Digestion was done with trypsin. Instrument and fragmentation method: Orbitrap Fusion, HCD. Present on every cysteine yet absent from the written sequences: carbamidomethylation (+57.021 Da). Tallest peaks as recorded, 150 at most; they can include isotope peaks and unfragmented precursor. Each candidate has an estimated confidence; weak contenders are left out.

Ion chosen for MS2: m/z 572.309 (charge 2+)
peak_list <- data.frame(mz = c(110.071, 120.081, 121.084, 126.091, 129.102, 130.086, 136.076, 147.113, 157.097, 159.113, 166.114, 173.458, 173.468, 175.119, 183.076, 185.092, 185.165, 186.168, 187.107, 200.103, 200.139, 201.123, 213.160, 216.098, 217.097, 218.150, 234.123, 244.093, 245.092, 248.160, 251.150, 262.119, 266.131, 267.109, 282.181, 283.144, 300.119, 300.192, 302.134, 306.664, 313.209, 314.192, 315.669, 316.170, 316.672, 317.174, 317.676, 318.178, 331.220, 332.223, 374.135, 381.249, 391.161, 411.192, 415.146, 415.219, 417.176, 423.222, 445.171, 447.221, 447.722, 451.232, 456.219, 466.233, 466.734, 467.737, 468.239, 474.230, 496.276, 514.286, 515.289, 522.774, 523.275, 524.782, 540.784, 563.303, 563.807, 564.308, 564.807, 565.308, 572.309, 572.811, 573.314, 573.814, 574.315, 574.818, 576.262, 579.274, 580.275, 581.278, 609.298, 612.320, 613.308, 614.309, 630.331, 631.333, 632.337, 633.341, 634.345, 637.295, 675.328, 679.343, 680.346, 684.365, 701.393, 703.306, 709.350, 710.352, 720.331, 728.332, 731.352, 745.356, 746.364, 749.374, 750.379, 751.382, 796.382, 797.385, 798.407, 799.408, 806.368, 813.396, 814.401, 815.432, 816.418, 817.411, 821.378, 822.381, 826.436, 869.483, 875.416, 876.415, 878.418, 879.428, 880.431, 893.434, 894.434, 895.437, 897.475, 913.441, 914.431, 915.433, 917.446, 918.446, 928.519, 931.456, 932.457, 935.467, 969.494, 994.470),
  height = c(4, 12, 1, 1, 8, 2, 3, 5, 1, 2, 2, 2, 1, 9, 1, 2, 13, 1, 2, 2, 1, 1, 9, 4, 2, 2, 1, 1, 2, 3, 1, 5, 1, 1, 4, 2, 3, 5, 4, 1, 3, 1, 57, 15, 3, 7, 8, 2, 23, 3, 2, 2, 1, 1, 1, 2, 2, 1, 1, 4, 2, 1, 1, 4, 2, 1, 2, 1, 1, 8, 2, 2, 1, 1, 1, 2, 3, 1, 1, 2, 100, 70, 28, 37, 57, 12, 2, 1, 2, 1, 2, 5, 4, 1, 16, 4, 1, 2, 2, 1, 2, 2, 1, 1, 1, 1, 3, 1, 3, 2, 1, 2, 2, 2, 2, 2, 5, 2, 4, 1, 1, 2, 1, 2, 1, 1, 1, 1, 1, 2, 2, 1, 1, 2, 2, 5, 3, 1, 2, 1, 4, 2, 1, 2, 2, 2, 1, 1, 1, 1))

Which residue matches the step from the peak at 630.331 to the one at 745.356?
Between the peaks lies a gap of 115.025, matching aspartate (D), for which the residue mass is 115.027.

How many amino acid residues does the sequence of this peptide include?
Length: 10 residues.

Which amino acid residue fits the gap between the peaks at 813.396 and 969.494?
The gap equals 156.098 and corresponds to arginine (R), which has a residue mass of 156.101.

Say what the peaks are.
175.119 y1 +R, 331.220 y2 +R, 630.331 y5 +PSD, 315.669 y5²⁺, 745.356 y6 +D, 931.456 y8 +SV, 466.233 y8²⁺, 522.774 y9²⁺ +L, 213.160 b2 +VL, 300.192 b3 +S, 514.286 b5 +VD, 813.396 b8 +PSD, 969.494 b9 +R, 313.209 y2-H2O, 314.192 y2-NH3, 612.320 y5-H2O, 613.308 y5-NH3, 306.664 y5-H2O²⁺, 728.332 y6-NH3, 913.441 y8-H2O, 914.431 y8-NH3, 282.181 b3-H2O, 381.249 b4-H2O, 496.276 b5-H2O, 185.165 a2, 563.303 precursor-H2O²⁺, 572.309 precursor²⁺, 157.097 internal-PS-CO, 159.113 internal-SV-CO, 185.092 internal-PS, 187.107 internal-SV, 201.123 internal-LS, 300.119 internal-DPS, 302.134 internal-SVD, 415.146 internal-DPSD, 415.219 internal-LSVD, 456.219 internal-PSDR, 186.168 a2 iso1, 316.170 y5²⁺ iso1, 316.672 y5²⁺ iso2, 332.223 y2 iso1, 466.734 y8²⁺ iso1, 515.289 b5 iso1, 523.275 y9²⁺ iso1, 563.807 precursor-H2O²⁺ iso1, 564.308 precursor-H2O²⁺ iso2, 564.807 precursor-H2O²⁺ iso3, 572.811 precursor²⁺ iso1, 573.314 precursor²⁺ iso2, 573.814 precursor²⁺ iso3, 614.309 y5-NH3 iso1, 631.333 y5 iso1, 632.337 y5 iso2, 814.401 b8 iso1, 915.433 y8-NH3 iso1, 932.457 y8 iso1

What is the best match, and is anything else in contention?
VLSVDPSDRR, confident, 99%

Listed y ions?
y1, y2, y5, y6, y8 and y9.

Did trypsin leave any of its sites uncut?
1 skipped, after R9.

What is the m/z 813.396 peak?
The ion b8 gives the peak at m/z 813.396; it corresponds to the first 8 residues (VLSVDPSD), charge 1+.

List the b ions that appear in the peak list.
b2, b3, b5, b8 and b9.